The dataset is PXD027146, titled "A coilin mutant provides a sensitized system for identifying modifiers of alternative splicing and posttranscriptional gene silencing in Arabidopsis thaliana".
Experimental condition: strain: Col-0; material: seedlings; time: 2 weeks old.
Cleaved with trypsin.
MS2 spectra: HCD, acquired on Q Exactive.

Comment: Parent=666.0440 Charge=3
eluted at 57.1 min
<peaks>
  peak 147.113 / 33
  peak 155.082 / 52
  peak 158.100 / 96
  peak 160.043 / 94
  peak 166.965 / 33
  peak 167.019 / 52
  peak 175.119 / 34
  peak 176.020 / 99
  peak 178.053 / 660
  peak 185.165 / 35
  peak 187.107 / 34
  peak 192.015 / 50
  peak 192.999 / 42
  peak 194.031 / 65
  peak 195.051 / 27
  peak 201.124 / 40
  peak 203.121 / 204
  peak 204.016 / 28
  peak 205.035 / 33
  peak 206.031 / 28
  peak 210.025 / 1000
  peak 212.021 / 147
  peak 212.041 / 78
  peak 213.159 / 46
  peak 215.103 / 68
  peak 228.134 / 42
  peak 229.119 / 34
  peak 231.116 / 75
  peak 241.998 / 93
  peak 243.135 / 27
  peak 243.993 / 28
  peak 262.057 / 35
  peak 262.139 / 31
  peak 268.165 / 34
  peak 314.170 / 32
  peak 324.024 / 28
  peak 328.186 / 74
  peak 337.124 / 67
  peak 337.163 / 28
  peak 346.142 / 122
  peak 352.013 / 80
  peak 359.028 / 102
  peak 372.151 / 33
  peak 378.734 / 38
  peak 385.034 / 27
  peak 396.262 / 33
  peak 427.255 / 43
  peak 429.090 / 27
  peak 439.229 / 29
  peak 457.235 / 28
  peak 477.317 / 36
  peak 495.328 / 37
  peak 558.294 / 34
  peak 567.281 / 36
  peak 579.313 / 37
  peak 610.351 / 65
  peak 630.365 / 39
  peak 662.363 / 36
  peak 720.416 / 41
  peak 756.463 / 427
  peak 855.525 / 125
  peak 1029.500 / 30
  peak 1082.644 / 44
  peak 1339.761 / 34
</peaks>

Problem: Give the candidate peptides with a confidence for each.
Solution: MVDVLVEQNIVPGIKVDK
Confidence in the match: firm
Close rivals: none in contention

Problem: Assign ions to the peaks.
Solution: 147.11 is y1, 203.12 is a2, 231.12 is b2, 262.14 is y2, 268.17 is int PGI, 314.17 is int VDV, 328.19 is int DVL, 346.14 is b3, 372.15 is int EQN, 378.73 is y7^2, 396.26 is int PGIK, 427.26 is int VDVL, 495.33 is int PGIKV, 558.29 is b5, 610.35 is int PGIKVD, 756.46 is y7, 855.53 is y8, 1082.64 is y10, 1339.76 is y12

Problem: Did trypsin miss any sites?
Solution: Total missed: 1 (after K15).

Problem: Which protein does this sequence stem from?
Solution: Fructose-bisphosphate aldolase 1, chloroplastic (FBA1, Q9SJU4), residues 133 to 150 (not unique: other genes encoding it, 3).

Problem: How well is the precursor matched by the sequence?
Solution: Compared with the calculated m/z (666.0431), the error amounts to +1.4 ppm.